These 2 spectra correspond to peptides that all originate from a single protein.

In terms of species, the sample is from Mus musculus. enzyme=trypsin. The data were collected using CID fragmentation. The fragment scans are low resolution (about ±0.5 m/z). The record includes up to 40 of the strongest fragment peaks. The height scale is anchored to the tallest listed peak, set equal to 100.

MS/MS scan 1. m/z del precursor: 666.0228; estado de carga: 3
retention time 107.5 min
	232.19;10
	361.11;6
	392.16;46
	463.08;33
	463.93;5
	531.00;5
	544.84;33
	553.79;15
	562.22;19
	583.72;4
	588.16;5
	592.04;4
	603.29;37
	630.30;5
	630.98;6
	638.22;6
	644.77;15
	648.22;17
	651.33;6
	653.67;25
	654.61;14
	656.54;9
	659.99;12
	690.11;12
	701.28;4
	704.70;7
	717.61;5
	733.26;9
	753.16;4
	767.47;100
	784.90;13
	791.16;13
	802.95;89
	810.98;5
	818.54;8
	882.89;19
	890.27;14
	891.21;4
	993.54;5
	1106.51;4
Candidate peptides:
1. [+229.1629]-VFELMGSIVTQVAC[+57.0215]GR 99%
Peaks accounted for:
- 392.16: y3
- 463.08: y4
- 562.22: y5
- 690.11: y6
- 791.16: y7
- 890.27: y8
- 993.54: b7
- 1106.51: b8
- 553.79: b8(2+)
- 603.29: b9(2+)
- 653.67: b10(2+)
- 767.47: b12(2+)
- 802.95: b13(2+)
- 882.89: b14(2+)
- 544.84: b8-18(2+)
- 644.77: b10-18(2+)
- 232.19: y2 or y4(2+)
- 659.99: p-18(3+)
- 463.93: y4 isotope
- 891.21: y8 isotope

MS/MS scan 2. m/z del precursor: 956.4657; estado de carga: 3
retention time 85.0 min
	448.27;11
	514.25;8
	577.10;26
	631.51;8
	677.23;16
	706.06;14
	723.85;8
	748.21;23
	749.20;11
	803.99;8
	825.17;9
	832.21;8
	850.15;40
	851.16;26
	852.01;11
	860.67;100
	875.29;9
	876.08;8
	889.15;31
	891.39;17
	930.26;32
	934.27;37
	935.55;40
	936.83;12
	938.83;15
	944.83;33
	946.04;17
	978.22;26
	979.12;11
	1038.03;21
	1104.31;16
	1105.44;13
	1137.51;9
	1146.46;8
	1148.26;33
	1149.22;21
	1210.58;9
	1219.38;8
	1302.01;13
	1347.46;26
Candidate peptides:
1. [+229.1629]-GQVYAWGLDSDGQLGLQGSEEC[+57.0215]IR 99%
Peaks accounted for:
- 577.10: y4
- 706.06: y5
- 850.15: y7
- 978.22: y8
- 1148.26: y10
- 723.85: y13(2+)
- 825.17: y15(2+)
- 938.83: y17(2+)
- 514.25: b3
- 677.23: b4
- 748.21: b5
- 934.27: b6
- 1104.31: b8
- 1219.38: b9
- 803.99: b13(2+)
- 860.67: b14(2+)
- 889.15: b15(2+)
- 1038.03: b18(2+)
- 1146.46: b20(2+)
- 1210.58: b21(2+)
- 1347.46: b23(2+)
- 832.21: y7-18
- 749.20: b5 isotope
- 851.16: y7 isotope
- 979.12: y8 isotope
- 1105.44: b8 isotope
- 1149.22: y10 isotope

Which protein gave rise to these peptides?
Probable E3 ubiquitin-protein ligase HERC4 (Herc4, Q6PAV2).

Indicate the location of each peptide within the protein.
GQVYAWGLDSDGQLGLQGSEECIR (103-126), VFELMGSIVTQVACGR (288-303).

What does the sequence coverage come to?
Covered residues: 40/1057 (4%).